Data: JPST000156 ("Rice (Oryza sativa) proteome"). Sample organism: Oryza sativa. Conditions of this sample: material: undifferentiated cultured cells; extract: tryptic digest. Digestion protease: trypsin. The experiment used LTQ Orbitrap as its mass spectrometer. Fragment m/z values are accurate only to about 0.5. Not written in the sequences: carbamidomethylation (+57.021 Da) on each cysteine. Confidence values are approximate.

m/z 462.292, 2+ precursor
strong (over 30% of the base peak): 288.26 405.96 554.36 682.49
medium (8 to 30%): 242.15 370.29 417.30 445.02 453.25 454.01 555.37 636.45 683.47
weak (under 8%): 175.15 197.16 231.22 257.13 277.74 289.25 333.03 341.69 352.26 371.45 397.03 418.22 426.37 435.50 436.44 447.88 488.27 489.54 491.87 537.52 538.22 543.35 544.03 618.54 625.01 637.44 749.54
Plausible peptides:
1. IKKHELR: 99%
Modifications: none; Molecular formula: C41H74N14O10; Bond coverage: 6 of 6; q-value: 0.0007; Order not fixed by the main ion series: none
What each peak is: 175.15 = y_1, 242.15 = b_2, 277.74 = y_4++, 288.26 = y_2, 352.26 = b_3-H2O, 370.29 = b_3, 371.45 = b_3 isotope, 405.96 = y_6++, 417.30 = y_3, 418.22 = y_3 isotope, 453.25 = parent-H2O++, 554.36 = y_4, 555.37 = y_4 isotope, 618.54 = b_5-H2O, 636.45 = b_5, 637.44 = b_5 isotope, 682.49 = y_5, 683.47 = y_5 isotope, 749.54 = b_6